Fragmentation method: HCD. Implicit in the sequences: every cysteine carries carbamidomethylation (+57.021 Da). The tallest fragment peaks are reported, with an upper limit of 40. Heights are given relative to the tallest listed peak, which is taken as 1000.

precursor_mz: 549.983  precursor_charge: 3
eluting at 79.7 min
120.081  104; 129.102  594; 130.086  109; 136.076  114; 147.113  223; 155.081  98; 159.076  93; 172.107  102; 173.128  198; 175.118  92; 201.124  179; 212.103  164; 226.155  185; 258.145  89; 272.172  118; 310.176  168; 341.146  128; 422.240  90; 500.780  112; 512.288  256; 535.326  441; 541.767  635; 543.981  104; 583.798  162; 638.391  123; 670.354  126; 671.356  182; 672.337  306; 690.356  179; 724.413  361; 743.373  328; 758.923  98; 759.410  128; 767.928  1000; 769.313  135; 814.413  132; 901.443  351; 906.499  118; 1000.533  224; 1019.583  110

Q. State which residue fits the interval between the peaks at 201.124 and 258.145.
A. With a residue mass of 57.021, glycine (G) matches the gap of 57.021.

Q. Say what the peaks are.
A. 147.113 -> y1 +K | 310.176 -> y2 +Y | 535.326 -> y4 +PK | 906.499 -> y7 +EEI | 1019.583 -> y8 +L | 638.391 -> y10 2+ +KK | 724.413 -> y12 2+ +GD | 767.928 -> y13 2+ +S | 512.288 -> y13 3+ | 201.124 -> b2 +IS | 258.145 -> b3 +G | 1000.533 -> b9 | 129.102 -> y1-H2O | 130.086 -> y1-NH3 | 758.923 -> y13-H2O 2+ | 759.410 -> y13-NH3 2+ | 173.128 -> a2 | 543.981 -> precursor-H2O 3+ | 226.155 -> int(PK) | 136.076 -> imm. Y

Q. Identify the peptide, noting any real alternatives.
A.
1. ISGDKKLEEIPKYK: 99%
Apparently also in the isolation window: QASAASYFQK [z=2] - 422.240 -> y3 | 672.337 -> y5 | 743.373 -> y6 | 814.413 -> y7 | 901.443 -> y8